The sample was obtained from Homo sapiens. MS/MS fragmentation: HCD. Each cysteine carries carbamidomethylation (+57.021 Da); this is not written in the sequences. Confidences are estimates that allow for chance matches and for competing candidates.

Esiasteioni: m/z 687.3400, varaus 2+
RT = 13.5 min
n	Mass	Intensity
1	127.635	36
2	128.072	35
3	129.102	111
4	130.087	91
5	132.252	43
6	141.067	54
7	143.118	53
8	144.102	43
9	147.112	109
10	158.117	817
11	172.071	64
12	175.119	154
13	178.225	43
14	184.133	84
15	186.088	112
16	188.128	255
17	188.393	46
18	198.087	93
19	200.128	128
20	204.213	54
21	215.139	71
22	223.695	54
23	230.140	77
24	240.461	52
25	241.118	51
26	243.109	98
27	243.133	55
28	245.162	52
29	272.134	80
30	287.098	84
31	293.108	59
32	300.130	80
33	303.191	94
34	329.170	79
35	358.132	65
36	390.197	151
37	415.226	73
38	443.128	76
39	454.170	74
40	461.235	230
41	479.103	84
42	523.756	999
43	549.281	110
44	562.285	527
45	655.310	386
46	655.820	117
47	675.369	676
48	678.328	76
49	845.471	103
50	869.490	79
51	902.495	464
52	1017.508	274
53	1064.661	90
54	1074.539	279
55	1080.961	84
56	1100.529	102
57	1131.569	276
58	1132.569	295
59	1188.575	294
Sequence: GGAGGGDGGILTANEK
Conf.: 99%
PTMs: none | Formula: C55H92N18O23 | Calculated mass: 1372.6583 Da | Precursor mass error: +5.2 ppm | Intensity explained: 49% | Precursor neutral mass: 1372.665 Da | Order taken from the database: G1-A3, G9-I10, N14-E15
Peak assignments: 129.10 is y1-H2O | 130.09 is y1-NH3 | 147.11 is y1 | 172.07 is internal GGG | 186.09 is b3 | 215.14 is internal LT | 243.11 is b4 | 272.13 is a5 | 287.10 is internal GGGD | 300.13 is b5 | 390.20 is y3 | 454.17 is b7-H2O | 461.24 is y4 | 562.29 is y5 | 675.37 is y6 | 678.33 is precursor-H2O 2+ | 845.47 is y8 | 902.50 is y9 | 1017.51 is y10 | 1074.54 is y11 | 1131.57 is y12 | 1132.57 is y12 isotope | 1188.58 is y13